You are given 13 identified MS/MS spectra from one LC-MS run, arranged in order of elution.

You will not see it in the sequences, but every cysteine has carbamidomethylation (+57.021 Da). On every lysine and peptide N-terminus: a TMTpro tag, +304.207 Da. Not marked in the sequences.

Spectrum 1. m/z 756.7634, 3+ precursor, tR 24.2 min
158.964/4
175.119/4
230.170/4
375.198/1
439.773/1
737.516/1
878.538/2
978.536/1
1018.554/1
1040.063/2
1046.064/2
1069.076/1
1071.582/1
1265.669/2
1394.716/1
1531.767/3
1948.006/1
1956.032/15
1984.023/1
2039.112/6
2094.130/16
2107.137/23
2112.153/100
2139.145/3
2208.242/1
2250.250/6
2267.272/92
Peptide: KHEEEEAKAER (confidence 90%)
PTMs: only the fixed ones; Error: -0.3 ppm; Bond coverage: 6 of 10; Taxon: Rattus norvegicus
Assigned peaks: 175.119 y1; 375.198 y3; 439.773 y5++; 737.516 b1; 878.538 y5; 1265.669 y8; 1394.716 y9; 1531.767 y10

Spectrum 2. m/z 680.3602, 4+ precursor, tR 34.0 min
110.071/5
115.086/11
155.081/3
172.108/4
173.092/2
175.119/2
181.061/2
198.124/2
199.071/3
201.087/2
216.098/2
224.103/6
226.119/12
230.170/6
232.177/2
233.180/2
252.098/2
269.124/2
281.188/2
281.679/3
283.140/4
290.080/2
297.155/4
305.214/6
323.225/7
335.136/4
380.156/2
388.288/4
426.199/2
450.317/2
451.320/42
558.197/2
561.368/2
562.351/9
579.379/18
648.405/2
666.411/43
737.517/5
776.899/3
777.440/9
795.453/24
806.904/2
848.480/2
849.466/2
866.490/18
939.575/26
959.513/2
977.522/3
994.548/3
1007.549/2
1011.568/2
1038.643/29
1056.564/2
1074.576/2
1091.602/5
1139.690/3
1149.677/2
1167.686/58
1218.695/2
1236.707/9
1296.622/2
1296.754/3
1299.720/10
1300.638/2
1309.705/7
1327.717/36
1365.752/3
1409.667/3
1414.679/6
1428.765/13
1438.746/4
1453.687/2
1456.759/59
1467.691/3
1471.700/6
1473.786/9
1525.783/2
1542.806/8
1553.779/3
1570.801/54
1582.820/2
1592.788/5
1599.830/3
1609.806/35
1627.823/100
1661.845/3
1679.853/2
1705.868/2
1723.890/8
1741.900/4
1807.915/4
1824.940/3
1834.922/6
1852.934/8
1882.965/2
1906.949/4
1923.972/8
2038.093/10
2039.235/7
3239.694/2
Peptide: KSDVECENGPQAESQK (confidence 99%)
PTMs: only the fixed ones; Error: +0.2 ppm; Bond coverage: 14 of 15; Taxon: Rattus norvegicus
Assigned peaks: 155.081 int(GP); 173.092 int(AE-CO); 198.124 int(PQ-CO); 201.087 int(AE); 216.098 int(SQ); 226.119 int(PQ); 269.124 int(NGP); 281.679 y2-NH3++; 283.140 int(GPQ); 290.080 int(EC); 297.155 int(PQA); 305.214 whole tag; 426.199 int(PQAE); 451.320 y1; 561.368 y2-H2O; 562.351 y2-NH3; 579.379 y2; 648.405 y3-H2O; 666.411 y3; 737.517 b1; 776.899 b8-H2O++; 777.440 y4-H2O; 795.453 y4; 848.480 y5-H2O; 849.466 y5-NH3; 866.490 y5; 939.575 b3; 977.522 y6-NH3; 994.548 y6; 1038.643 b4; 1074.576 y7-NH3; 1091.602 y7; 1139.690 a5; 1149.677 b5-H2O; 1167.686 b5; 1299.720 a6; 1309.705 b6-H2O; 1327.717 b6; 1428.765 a7; 1438.746 b7-H2O; 1456.759 b7; 1542.806 a8; 1553.779 b8-NH3; 1570.801 b8; 1599.830 a9; 1609.806 b9-H2O; 1627.823 b9; 1824.940 a11; 1834.922 b11-H2O; 1852.934 b11; 1906.949 b12-NH3; 1923.972 b12

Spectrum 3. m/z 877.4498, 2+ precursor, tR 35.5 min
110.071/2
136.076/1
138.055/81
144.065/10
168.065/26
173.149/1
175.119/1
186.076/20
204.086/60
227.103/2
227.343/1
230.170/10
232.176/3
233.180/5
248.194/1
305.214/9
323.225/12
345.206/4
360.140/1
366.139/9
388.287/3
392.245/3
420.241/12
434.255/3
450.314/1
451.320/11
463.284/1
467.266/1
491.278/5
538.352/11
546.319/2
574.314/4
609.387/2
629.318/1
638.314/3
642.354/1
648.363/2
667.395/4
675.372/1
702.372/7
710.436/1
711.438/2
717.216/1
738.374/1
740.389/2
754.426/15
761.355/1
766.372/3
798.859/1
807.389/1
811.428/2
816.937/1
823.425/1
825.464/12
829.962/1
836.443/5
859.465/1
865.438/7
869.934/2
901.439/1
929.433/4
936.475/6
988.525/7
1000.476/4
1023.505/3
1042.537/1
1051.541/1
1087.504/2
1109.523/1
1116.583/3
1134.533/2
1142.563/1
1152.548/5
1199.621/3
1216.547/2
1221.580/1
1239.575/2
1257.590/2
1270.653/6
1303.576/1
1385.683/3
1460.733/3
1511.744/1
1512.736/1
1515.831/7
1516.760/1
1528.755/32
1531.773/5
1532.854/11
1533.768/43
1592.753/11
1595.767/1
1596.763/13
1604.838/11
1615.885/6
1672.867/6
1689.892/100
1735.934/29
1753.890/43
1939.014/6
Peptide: DAM[+15.9949]QYASESK (confidence 90%)
PTMs: oxidation on M3; Error: +0.1 ppm; Bond coverage: 9 of 9; Taxon: Rattus norvegicus
Assigned peaks: 136.076 imm Y; 305.214 whole tag; 392.245 a1; 420.241 b1; 451.320 y1; 463.284 a2; 491.278 b2; 538.352 y2; 574.314 b3-CH4SO; 638.314 b3; 667.395 y3; 702.372 b4-CH4SO; 738.374 a4; 754.426 y4; 766.372 b4; 825.464 y5; 865.438 b5-CH4SO; 901.439 a5; 929.433 b5; 936.475 b6-CH4SO; 988.525 y6; 1000.476 b6; 1023.505 b7-CH4SO; 1087.504 b7; 1116.583 y7; 1152.548 b8-CH4SO; 1199.621 y8-CH4SO; 1216.547 b8; 1239.575 b9-CH4SO; 1270.653 y9-CH4SO; 1303.576 b9; 1753.890 parent

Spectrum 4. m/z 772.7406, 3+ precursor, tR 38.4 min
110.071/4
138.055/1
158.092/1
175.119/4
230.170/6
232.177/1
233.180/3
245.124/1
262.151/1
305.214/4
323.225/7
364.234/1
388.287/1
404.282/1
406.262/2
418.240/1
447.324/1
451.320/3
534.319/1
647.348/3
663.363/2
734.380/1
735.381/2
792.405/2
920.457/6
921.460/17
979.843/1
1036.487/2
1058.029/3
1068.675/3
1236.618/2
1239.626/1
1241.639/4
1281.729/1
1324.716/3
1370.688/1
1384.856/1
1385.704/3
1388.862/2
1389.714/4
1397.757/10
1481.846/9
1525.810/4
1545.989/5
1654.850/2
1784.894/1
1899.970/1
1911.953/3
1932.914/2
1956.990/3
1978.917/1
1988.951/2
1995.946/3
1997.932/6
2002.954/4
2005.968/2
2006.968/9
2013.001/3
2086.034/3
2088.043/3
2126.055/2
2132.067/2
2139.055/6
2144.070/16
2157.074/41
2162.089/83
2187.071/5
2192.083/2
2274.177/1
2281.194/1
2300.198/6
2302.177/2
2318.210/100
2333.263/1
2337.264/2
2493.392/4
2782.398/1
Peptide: TQEEGKDWSGTAGVSR (confidence 90%)
PTMs: only the fixed ones; Error: -0.1 ppm; Bond coverage: 11 of 15; Taxon: Rattus norvegicus
Assigned peaks: 158.092 y1-NH3; 175.119 y1; 245.124 y2-NH3; 262.151 y2; 305.214 whole tag; 406.262 b1; 418.240 y4; 534.319 b2; 647.348 y7; 663.363 b3; 734.380 y8; 792.405 b4; 920.457 y9; 1281.729 b6

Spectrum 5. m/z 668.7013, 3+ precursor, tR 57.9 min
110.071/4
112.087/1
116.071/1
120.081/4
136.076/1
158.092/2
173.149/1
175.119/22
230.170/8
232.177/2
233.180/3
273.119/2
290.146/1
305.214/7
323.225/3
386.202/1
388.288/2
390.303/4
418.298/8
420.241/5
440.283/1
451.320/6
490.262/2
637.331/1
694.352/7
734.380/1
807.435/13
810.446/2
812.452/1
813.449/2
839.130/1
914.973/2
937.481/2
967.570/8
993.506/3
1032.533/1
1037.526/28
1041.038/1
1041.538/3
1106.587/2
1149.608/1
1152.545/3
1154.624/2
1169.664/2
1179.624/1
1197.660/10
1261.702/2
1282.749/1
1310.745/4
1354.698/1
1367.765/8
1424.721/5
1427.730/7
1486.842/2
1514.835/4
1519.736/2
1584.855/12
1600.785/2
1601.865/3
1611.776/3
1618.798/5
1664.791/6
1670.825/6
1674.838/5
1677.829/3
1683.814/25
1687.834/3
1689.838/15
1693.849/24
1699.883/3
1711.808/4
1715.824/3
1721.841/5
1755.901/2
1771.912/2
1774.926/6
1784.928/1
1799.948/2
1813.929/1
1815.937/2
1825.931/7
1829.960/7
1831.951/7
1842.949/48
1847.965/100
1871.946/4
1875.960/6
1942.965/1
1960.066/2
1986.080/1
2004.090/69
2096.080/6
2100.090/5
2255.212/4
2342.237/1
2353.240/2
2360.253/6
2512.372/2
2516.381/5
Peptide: DKDTEIGFSLDR (confidence 99%)
PTMs: only the fixed ones; Error: +0.0 ppm; Bond coverage: 10 of 11; Taxon: Rattus norvegicus
Assigned peaks: 112.087 imm R-NH3; 120.081 imm F; 158.092 y1-NH3; 175.119 y1; 273.119 y2-NH3; 290.146 y2; 305.214 whole tag; 386.202 y3-NH3; 420.241 b1; 490.262 y4; 637.331 y5; 694.352 y6; 807.435 y7; 967.570 b3; 1037.526 y9; 1152.545 y10; 1169.664 a5; 1197.660 b5; 1282.749 a6; 1310.745 b6; 1367.765 b7; 1486.842 a8; 1514.835 b8; 1584.855 y11; 1601.865 b9; 2004.090 parent

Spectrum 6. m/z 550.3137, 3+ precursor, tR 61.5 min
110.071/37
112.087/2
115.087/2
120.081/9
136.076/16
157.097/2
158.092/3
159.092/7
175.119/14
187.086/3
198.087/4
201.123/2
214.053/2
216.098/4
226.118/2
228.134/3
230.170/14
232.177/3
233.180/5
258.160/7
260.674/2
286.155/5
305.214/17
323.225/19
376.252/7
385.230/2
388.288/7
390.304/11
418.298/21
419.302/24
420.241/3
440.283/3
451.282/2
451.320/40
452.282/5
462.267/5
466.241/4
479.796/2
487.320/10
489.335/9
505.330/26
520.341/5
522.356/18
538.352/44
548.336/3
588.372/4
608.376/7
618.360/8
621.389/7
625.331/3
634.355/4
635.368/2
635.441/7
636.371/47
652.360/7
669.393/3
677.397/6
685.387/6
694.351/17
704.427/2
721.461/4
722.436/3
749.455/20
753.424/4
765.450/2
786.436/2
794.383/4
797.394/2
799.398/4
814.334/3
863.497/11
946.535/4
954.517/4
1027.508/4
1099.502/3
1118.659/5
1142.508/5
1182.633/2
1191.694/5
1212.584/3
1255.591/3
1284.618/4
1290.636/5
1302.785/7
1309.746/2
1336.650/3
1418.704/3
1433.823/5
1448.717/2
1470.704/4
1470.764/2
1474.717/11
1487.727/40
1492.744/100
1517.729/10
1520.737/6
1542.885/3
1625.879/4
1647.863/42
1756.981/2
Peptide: LSMINTM[+15.9949]SK (confidence 99%)
PTMs: oxidation on M7; Error: +0.5 ppm; Bond coverage: 8 of 8; Taxon: Rattus norvegicus
Assigned peaks: 260.674 y2-H2O++; 305.214 whole tag; 390.304 a1; 418.298 b1; 451.320 y1; 487.320 b2-H2O; 505.330 b2; 520.341 y2-H2O; 538.352 y2; 608.376 a3; 618.360 b3-H2O; 621.389 y3-CH4SO; 636.371 b3; 685.387 y3; 721.461 a4; 722.436 y4-CH4SO; 749.455 b4; 786.436 y4; 863.497 b5; 946.535 b6-H2O

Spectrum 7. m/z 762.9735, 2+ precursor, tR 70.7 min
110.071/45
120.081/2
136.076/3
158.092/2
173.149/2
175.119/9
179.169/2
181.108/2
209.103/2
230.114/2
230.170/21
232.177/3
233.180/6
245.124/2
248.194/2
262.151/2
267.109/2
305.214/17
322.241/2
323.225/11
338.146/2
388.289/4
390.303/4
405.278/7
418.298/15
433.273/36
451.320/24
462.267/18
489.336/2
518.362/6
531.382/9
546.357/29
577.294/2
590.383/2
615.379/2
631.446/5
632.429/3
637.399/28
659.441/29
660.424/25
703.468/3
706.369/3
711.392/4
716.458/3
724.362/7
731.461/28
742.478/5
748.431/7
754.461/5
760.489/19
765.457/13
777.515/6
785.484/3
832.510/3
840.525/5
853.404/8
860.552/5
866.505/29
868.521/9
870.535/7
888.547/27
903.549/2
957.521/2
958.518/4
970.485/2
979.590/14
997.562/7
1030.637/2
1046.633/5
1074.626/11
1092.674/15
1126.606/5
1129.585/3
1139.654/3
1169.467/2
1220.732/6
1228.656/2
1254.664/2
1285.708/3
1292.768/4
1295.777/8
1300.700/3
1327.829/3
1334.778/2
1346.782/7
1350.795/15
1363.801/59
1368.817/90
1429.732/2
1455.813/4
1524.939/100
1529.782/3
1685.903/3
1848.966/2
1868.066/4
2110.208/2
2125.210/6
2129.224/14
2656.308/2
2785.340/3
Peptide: QLLTQWK (confidence 99%)
PTMs: only the fixed ones; Error: +0.2 ppm; Bond coverage: 6 of 6
Assigned peaks: 305.214 whole tag; 405.278 a1; 433.273 b1; 451.320 y1; 518.362 a2; 546.357 b2; 631.446 a3; 637.399 y2; 659.441 b3; 742.478 b4-H2O; 748.431 y3-NH3; 754.461 parent-NH3++; 760.489 b4; 765.457 y3; 860.552 a5; 866.505 y4; 870.535 b5-H2O; 888.547 b5; 979.590 y5; 1046.633 a6; 1074.626 b6; 1092.674 y6; 1524.939 parent

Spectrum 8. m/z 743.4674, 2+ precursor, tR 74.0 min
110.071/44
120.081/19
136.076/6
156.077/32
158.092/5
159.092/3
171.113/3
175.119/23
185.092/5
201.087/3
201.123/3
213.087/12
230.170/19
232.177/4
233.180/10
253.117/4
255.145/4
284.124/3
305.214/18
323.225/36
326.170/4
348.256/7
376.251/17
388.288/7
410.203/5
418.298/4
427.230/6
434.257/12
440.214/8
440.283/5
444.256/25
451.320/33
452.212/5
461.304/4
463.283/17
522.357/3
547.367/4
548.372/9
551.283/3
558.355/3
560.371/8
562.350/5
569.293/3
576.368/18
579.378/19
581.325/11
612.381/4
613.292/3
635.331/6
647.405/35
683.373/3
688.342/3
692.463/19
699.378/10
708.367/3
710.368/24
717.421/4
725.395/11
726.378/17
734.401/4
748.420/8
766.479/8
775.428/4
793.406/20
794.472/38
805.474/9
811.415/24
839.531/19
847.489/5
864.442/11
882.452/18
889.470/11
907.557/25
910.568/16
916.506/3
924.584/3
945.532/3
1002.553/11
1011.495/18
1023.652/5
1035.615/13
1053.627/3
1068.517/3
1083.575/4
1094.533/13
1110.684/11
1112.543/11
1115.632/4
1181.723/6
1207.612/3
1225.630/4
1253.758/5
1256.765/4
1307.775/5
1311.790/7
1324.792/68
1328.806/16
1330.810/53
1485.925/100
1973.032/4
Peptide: ASLAFLQK (confidence 99%)
PTMs: only the fixed ones; Error: -0.6 ppm; Bond coverage: 7 of 7; Taxon: Rattus norvegicus
Assigned peaks: 120.081 imm F; 305.214 whole tag; 348.256 a1; 376.251 b1; 451.320 y1; 463.283 b2; 548.372 a3; 558.355 b3-H2O; 562.350 y2-NH3; 576.368 b3; 579.378 y2; 647.405 b4; 692.463 y3; 766.479 a5; 794.472 b5; 839.531 y4; 907.557 b6; 910.568 y5; 1023.652 y6; 1035.615 b7; 1110.684 y7; 1485.925 parent

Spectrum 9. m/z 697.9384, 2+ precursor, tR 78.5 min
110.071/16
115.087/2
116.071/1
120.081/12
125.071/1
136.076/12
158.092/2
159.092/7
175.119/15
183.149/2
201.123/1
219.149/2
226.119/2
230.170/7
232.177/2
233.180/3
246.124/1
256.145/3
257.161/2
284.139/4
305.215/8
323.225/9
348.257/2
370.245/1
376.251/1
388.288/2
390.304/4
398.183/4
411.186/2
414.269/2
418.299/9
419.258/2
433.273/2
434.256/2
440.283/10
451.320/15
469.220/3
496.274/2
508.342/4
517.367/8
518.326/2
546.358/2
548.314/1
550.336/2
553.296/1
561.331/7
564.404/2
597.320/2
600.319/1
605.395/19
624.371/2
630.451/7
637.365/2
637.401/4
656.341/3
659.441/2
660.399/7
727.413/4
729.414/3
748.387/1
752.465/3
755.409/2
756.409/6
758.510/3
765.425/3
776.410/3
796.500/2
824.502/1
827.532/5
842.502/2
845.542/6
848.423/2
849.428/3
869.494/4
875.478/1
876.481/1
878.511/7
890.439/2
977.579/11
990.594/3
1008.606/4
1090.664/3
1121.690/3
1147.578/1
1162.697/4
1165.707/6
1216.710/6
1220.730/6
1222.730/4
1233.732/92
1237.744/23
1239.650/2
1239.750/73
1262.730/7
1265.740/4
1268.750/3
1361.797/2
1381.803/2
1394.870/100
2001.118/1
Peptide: LVIQSYLVR (confidence 99%)
PTMs: only the fixed ones; Error: +0.3 ppm; Bond coverage: 8 of 8; Taxon: Rattus norvegicus
Assigned peaks: 136.076 imm Y; 158.092 y1-NH3; 175.119 y1; 257.161 y2-NH3; 305.215 whole tag; 370.245 y3-NH3; 390.304 a1; 418.299 b1; 517.367 b2; 550.336 y4; 630.451 b3; 637.365 y5; 758.510 b4; 765.425 y6; 827.532 b5-H2O; 845.542 b5; 878.511 y7; 977.579 y8; 990.594 b6-H2O; 1008.606 b6; 1121.690 b7; 1394.870 parent
Looks chimeric with: MYGVLPWNAFPGK (3+), giving 451.320 y1; 508.342 y2; 605.395 y3; 656.341 b3; 752.465 y4; 755.409 b4

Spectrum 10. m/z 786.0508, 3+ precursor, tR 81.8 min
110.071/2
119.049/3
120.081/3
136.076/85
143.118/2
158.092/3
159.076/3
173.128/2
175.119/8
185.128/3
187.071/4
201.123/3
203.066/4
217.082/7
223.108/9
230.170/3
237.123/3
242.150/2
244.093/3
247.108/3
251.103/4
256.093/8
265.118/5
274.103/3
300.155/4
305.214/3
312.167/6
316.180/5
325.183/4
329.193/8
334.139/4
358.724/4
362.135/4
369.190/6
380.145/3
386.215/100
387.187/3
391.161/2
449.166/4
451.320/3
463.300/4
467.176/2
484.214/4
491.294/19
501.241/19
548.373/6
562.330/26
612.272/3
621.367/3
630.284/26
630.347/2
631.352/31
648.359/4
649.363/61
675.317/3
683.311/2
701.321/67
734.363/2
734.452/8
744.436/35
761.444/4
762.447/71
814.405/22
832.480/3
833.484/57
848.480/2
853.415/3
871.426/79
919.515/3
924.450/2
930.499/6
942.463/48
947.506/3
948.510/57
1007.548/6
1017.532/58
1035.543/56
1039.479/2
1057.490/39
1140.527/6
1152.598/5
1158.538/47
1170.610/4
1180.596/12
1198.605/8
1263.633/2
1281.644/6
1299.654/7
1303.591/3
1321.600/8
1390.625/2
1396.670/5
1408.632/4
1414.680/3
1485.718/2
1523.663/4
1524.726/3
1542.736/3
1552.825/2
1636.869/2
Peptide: WASLADSYTDAGLAEDGPGR (confidence 99%)
PTMs: only the fixed ones; Error: +0.1 ppm; Bond coverage: 18 of 19; Taxon: Rattus norvegicus
Assigned peaks: 136.076 imm Y; 158.092 y1-NH3; 159.076 int(AS); 173.128 int(SL-CO); 175.119 y1; 185.128 int(LA); 187.071 int(AD); 201.123 int(SL); 203.066 int(DS); 217.082 int(TD); 223.108 int(SY-CO); 237.123 int(YT-CO); 242.150 int(AGL); 244.093 int(DAG); 247.108 int(YT-H2O); 251.103 int(SY); 256.093 int(ADS-H2O); 265.118 int(YT); 274.103 int(ADS); 300.155 int(LAD); 305.214 whole tag; 312.167 y3-NH3; 329.193 y3; 362.135 int(YTD-H2O); 369.190 y4-NH3; 380.145 int(YTD); 386.215 y4; 387.187 int(SLAD); 463.300 a1; 467.176 int(DSYT); 484.214 y5-NH3; 491.294 b1; 501.241 y5; 562.330 b2; 612.272 y6-H2O; 621.367 a3; 630.284 y6; 631.352 b3-H2O; 649.363 b3; 683.311 y7-H2O; 701.321 y7; 734.452 a4; 744.436 b4-H2O; 762.447 b4; 814.405 y8; 833.484 b5; 853.415 y9-H2O; 871.426 y9; 924.450 y10-H2O; 930.499 b6-H2O; 942.463 y10; 948.510 b6; 1007.548 a7; 1017.532 b7-H2O; 1035.543 b7; 1039.479 y11-H2O; 1057.490 y11; 1140.527 y12-H2O; 1158.538 y12; 1170.610 a8; 1180.596 b8-H2O; 1198.605 b8; 1281.644 b9-H2O; 1299.654 b9; 1303.591 y13-H2O; 1321.600 y13; 1390.625 y14-H2O; 1396.670 b10-H2O; 1408.632 y14; 1414.680 b10; 1485.718 b11; 1523.663 y15; 1524.726 b12-H2O; 1542.736 b12

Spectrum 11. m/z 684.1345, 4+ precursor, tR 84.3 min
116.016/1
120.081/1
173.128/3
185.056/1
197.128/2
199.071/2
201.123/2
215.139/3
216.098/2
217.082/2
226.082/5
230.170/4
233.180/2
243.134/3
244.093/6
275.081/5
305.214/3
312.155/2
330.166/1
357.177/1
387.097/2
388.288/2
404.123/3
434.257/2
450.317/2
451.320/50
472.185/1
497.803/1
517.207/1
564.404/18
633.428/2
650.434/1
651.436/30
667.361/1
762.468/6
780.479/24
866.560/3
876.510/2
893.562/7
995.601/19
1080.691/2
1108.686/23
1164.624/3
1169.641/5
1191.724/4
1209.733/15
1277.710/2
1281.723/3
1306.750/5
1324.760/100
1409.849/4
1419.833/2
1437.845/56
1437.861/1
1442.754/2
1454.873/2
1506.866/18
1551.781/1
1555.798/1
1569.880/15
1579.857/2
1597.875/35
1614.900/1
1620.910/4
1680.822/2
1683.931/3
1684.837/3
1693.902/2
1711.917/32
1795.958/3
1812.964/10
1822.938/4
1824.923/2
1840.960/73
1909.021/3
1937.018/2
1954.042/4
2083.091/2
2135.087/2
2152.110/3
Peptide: EKEITDLCNELESLK (confidence 99%)
PTMs: only the fixed ones; Error: +0.0 ppm; Bond coverage: 14 of 14; Taxon: Rattus norvegicus
Assigned peaks: 173.128 int(SL-CO); 197.128 int(IT-H2O); 199.071 int(TD-H2O); 201.123 int(SL); 215.139 int(IT); 216.098 int(NE-CO); 217.082 int(TD); 226.082 int(NE-H2O); 243.134 int(EI); 244.093 int(NE); 275.081 int(CN); 305.214 whole tag; 312.155 int(ITD-H2O); 330.166 int(ITD); 357.177 int(NEL); 404.123 int(CNE); 434.257 b1; 451.320 y1; 517.207 int(LCNE); 564.404 y2; 633.428 y3-H2O; 651.436 y3; 762.468 y4-H2O; 780.479 y4; 866.560 b2; 893.562 y5; 995.601 b3; 1080.691 a4; 1108.686 b4; 1191.724 b5-H2O; 1209.733 b5; 1306.750 b6-H2O; 1324.760 b6; 1409.849 a7; 1419.833 b7-H2O; 1437.845 b7; 1569.880 a8; 1579.857 b8-H2O; 1597.875 b8; 1683.931 a9; 1693.902 b9-H2O; 1711.917 b9; 1812.964 a10; 1822.938 b10-H2O; 1840.960 b10; 1937.018 b11-NH3; 1954.042 b11; 2083.091 b12; 2152.110 b13-H2O

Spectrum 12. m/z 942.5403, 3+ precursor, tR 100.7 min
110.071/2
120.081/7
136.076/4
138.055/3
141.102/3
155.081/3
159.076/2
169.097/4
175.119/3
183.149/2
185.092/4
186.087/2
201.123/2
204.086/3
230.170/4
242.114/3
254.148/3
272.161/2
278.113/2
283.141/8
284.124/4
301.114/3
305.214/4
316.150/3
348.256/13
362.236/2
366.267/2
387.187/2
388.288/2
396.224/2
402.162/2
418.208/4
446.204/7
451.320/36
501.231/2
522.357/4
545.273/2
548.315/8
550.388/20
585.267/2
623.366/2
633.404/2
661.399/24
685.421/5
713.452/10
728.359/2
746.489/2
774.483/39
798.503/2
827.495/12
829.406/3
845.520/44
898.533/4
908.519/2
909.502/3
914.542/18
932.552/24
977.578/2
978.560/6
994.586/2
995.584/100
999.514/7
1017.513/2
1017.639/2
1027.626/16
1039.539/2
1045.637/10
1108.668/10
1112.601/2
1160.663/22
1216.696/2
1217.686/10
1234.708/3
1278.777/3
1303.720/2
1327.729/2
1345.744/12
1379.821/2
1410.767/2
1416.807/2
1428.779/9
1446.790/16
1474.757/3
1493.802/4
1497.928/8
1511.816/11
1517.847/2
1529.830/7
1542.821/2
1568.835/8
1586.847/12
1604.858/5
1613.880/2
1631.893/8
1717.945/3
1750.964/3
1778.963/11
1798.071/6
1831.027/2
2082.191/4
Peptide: GWLLASLDGQTTGLIPANYVK (confidence 99%)
PTMs: only the fixed ones; Error: +0.2 ppm; Bond coverage: 20 of 20; Taxon: Rattus norvegicus
Assigned peaks: 136.076 imm Y; 141.102 int(PA-CO); 159.076 int(AS); 169.097 int(PA); 186.087 int(GQ); 201.123 int(SL); 254.148 int(LAS-H2O); 272.161 int(LAS); 278.113 int(NY); 283.141 int(PAN); 301.114 int(DGQ); 305.214 whole tag; 316.150 int(SLD); 362.236 b1; 387.187 int(ASLD); 396.224 int(IPAN); 402.162 int(DGQT); 446.204 int(PANY); 451.320 y1; 545.273 int(PANYV); 548.315 b2; 550.388 y2; 633.404 a3; 661.399 b3; 713.452 y3; 746.489 a4; 774.483 b4; 827.495 y4; 845.520 b5; 898.533 y5; 914.542 b6-H2O; 932.552 b6; 978.560 y6-NH3; 995.584 y6; 1017.639 a7; 1027.626 b7-H2O; 1045.637 b7; 1108.668 y7; 1160.663 b8; 1217.686 b9; 1278.777 y9; 1327.729 b10-H2O; 1345.744 b10; 1379.821 y10; 1428.779 b11-H2O; 1446.790 b11; 1529.830 b12-H2O; 1586.847 b13-H2O; 1604.858 b13; 1717.945 b14; 1831.027 b15

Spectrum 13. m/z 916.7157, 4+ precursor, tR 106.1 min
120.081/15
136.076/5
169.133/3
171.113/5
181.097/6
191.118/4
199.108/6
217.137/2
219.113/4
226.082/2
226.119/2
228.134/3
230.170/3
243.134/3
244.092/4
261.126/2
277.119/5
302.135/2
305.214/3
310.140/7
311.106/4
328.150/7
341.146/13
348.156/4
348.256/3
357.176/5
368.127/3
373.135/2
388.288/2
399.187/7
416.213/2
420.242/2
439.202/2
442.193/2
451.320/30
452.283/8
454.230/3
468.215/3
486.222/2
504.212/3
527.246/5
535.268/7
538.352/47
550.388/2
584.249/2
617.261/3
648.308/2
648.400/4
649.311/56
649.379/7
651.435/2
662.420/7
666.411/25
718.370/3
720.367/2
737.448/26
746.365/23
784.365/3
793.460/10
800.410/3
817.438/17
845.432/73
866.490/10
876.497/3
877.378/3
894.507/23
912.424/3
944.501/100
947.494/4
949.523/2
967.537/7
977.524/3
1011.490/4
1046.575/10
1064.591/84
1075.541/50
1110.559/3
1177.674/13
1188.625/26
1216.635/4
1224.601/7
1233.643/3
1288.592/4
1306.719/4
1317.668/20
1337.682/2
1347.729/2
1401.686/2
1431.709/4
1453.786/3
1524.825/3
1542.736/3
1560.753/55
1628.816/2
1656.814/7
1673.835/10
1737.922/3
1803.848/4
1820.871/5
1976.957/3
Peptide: DDNPVVMLENELM[+15.9949]YGVAFELPTEAQSK (confidence 99%)
PTMs: oxidation on M13; Error: -0.2 ppm; Bond coverage: 24 of 26; Taxon: Rattus norvegicus
Assigned peaks: 120.081 imm F; 136.076 imm Y; 171.113 int(VA); 181.097 int(PT-H2O); 191.118 int(AF-CO); 199.108 int(PT); 219.113 int(AF); 226.082 int(EN-H2O); 228.134 int(GVA); 243.134 int(LE); 244.092 int(EN); 261.126 int(LM[+15.9949]); 277.119 int(FE); 302.135 int(TEA); 305.214 whole tag; 310.140 int(PTE-H2O); 311.106 int(M[+15.9949]Y); 328.150 int(PTE); 348.156 int(AFE); 357.176 int(LEN); 368.127 int(M[+15.9949]YG); 373.135 int(ENE); 399.187 int(PTEA); 420.242 b1; 451.320 y1; 486.222 int(LENE); 504.212 int(NELM[+15.9949]); 527.246 int(PTEAQ); 535.268 b2; 538.352 y2; 648.400 y3-H2O; 649.311 b3; 649.379 y3-NH3; 666.411 y3; 718.370 a4; 737.448 y4; 746.365 b4; 817.438 a5; 845.432 b5; 866.490 y5; 944.501 b6; 949.523 y6-H2O; 967.537 y6; 1046.575 y7-H2O; 1064.591 y7; 1075.541 b7; 1177.674 y8; 1188.625 b8; 1306.719 y9; 1317.668 b9; 1401.686 y22-NH3++; 1431.709 b10; 1453.786 y10; 1524.825 y11; 1542.736 b11-H2O; 1560.753 b11; 1656.814 b12-NH3; 1673.835 b12; 1803.848 b13-NH3; 1820.871 b13; 1976.957 b15-CH4SO

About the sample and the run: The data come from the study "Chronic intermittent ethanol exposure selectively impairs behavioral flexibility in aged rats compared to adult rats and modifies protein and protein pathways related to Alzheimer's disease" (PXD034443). The sample was sourced from Rattus norvegicus. The sample: material: hippocampus; time: young adult (8 weeks old at start); tmt mix: ethanol gavage and water gavage rats; fraction: 21. Digestion protease: trypsin. Instrument: Q Exactive HF.